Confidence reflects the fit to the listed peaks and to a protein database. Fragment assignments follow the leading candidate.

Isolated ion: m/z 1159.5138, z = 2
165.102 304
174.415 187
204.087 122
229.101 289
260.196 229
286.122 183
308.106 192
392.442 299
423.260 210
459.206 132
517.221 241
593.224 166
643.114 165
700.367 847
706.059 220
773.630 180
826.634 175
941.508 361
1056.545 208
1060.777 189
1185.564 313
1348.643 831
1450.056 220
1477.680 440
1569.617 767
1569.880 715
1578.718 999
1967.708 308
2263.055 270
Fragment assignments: y2 +IK = 260.196, y3 +Y = 423.260, y5 +NY = 700.367, y8 +AAV = 941.508, y9 +D = 1056.545, y10 +E = 1185.564, y11 +Y = 1348.643, y12 +E = 1477.680, y13 +T = 1578.718, b2 +FC(cam) = 308.106, b5 +GPM = 593.224, internal PM = 229.101, internal GPM = 286.122
Best candidate: FC(cam)GPMFTEYEDAAVNYYIK (confidence 99%)
Elemental formula: C107H148N22O32S2
Bond coverage: 11 of 18
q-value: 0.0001
From protein: NADH dehydrogenase [ubiquinone] 1 beta subcomplex subunit 10 (G4VK46)
Species: Schistosoma mansoni
Observed mass: 2317.013 Da

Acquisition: The origin of the sample is Schistosoma mansoni. Recorded for this sample: material: esophageal fragment; time: adult, 45 days after mouse infection. Digestion: trypsin.